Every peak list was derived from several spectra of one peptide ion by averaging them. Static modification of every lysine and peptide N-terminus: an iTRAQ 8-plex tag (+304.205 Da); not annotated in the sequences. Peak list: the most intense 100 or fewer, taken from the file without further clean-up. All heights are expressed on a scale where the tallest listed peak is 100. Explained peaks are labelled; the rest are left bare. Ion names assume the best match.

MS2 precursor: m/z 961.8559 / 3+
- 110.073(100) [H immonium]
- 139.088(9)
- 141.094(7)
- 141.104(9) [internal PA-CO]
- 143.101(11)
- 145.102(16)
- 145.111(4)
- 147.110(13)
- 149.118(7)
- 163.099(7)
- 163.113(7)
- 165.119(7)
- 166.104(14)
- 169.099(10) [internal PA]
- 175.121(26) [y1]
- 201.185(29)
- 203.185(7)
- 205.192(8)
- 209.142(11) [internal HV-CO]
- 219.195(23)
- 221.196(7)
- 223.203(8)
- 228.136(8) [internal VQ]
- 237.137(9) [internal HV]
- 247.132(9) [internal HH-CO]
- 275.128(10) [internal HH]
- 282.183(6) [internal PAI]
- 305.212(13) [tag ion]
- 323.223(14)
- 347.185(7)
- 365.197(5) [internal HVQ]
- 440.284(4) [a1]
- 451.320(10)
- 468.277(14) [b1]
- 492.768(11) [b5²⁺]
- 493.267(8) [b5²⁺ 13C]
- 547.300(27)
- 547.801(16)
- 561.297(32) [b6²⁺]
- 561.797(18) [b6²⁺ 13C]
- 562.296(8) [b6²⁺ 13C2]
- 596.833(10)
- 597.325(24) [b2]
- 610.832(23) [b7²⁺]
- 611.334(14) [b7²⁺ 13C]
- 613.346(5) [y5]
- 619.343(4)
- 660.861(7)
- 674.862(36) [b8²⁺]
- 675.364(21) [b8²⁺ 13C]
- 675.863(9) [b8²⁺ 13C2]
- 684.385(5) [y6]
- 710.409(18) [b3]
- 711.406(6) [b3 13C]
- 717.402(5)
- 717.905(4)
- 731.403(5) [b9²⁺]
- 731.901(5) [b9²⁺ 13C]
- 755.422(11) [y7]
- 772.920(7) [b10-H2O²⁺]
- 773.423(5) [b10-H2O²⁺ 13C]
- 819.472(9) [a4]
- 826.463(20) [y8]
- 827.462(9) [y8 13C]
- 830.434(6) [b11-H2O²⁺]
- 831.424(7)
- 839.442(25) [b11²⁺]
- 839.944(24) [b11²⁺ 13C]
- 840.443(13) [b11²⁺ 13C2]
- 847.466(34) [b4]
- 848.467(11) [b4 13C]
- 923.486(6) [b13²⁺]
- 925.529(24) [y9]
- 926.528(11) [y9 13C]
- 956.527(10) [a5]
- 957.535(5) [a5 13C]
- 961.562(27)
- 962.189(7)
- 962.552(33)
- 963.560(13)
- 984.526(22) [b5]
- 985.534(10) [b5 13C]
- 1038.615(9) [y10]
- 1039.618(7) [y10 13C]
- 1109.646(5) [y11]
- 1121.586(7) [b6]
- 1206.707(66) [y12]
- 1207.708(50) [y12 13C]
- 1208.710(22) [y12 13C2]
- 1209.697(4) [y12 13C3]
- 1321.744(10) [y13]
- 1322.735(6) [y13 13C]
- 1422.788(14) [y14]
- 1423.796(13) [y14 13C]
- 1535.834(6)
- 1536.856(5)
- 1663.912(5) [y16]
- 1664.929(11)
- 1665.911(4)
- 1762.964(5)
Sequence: YELHHHVQITDPAIVAAATLSHR [99%]
Molecular formula: C122[13C]7H203N38[15N]O36
Monoisotopic mass: 2882.5458 Da
Explained intensity: 70%
Backbone bonds with an ion: 19 of 22
Protein: Chaperone protein ClpB (clpB, P63284)
Protein's organism: Escherichia coli
Residues the ladder does not order: T19-H22

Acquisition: Organism(s): Escherichia coli. Acquired with HCD fragmentation.